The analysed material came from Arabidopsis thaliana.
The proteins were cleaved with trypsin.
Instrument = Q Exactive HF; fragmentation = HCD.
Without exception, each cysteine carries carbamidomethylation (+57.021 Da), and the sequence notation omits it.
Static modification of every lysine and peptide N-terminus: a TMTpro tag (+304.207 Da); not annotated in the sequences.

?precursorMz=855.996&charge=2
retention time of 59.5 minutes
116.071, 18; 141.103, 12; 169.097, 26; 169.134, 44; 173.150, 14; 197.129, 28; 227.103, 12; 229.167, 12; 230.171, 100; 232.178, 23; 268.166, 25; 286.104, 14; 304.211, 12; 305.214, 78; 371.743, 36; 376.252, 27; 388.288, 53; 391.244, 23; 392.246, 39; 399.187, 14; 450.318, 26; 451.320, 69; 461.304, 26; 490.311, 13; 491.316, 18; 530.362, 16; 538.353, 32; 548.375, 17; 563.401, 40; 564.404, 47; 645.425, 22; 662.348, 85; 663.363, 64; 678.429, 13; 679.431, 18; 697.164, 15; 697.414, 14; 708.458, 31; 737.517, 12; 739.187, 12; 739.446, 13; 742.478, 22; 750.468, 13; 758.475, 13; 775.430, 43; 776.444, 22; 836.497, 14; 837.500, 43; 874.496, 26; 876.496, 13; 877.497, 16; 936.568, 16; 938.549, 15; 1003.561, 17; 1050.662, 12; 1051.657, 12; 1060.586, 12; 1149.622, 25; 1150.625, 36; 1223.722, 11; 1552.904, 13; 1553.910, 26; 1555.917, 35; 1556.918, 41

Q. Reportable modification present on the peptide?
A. No, none to report.

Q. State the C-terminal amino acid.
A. Lysine, written K.

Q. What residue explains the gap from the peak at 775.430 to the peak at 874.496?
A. It works out to 99.066, which fits valine (V) (residue mass 99.068).

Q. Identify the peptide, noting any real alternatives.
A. AGNDIVEGLSK (99%)

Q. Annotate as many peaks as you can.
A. 451.32 = y1, 538.35 = y2, 708.46 = y4, 837.50 = y5, 936.57 = y6, 376.25 = b1, 662.35 = b4, 775.43 = b5, 874.50 = b6, 305.21 = intact tag